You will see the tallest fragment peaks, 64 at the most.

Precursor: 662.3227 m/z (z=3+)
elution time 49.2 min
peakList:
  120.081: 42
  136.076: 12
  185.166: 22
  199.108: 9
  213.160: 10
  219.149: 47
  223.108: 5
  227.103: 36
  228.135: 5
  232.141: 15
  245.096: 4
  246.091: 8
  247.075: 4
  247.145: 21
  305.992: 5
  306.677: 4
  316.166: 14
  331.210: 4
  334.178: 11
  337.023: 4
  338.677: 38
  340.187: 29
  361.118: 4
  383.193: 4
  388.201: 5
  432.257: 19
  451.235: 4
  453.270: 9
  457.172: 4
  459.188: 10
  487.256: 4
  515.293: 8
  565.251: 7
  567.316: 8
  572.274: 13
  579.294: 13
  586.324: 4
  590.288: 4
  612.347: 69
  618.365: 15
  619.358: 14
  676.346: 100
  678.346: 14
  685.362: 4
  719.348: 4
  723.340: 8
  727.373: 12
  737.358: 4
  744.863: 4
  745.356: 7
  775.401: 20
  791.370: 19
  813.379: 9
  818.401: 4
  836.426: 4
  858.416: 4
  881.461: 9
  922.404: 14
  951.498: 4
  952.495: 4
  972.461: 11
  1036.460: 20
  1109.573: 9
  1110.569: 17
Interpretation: FVSYPEILNMDPM[+15.9949]TVGR (99%)
Chemical formula: C88H137N21O27S2
Calculated mass: 1983.9434 Da
Precursor mass error: +1.4 ppm
Intensity explained: 73%
Bonds covered: 13 of 16
Taxon: Homo sapiens
Residues whose order the peaks leave open: F1-V2, P5-E6, G16-R17
Fragment assignments: 232.14 -> y2, 331.21 -> y3, 432.26 -> y4, 579.29 -> y5, 676.35 -> y6, 338.68 -> y6²⁺, 791.37 -> y7, 922.40 -> y8, 1036.46 -> y9, 744.86 -> y13²⁺, 247.15 -> b2, 334.18 -> b3, 723.34 -> b6, 836.43 -> b7, 515.29 -> y5-CH4SO, 612.35 -> y6-CH4SO, 306.68 -> y6-CH4SO²⁺, 727.37 -> y7-CH4SO, 858.42 -> y8-CH4SO, 972.46 -> y9-CH4SO, 316.17 -> b3-H2O, 818.40 -> b7-H2O, 219.15 -> a2, 199.11 -> internal PE-CO, 227.10 -> internal PE, 228.14 -> internal LN, 245.10 -> internal PM[+15.9949], 246.09 -> internal NM, 247.08 -> internal MD, 340.19 -> internal PEI, 361.12 -> internal NMD, 453.27 -> internal PEIL, 567.32 -> internal PEILN, 120.08 -> immonium F, 136.08 -> immonium Y

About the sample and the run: Material from Homo sapiens was analysed. Proteolysis: trypsin. Fragmentation = HCD.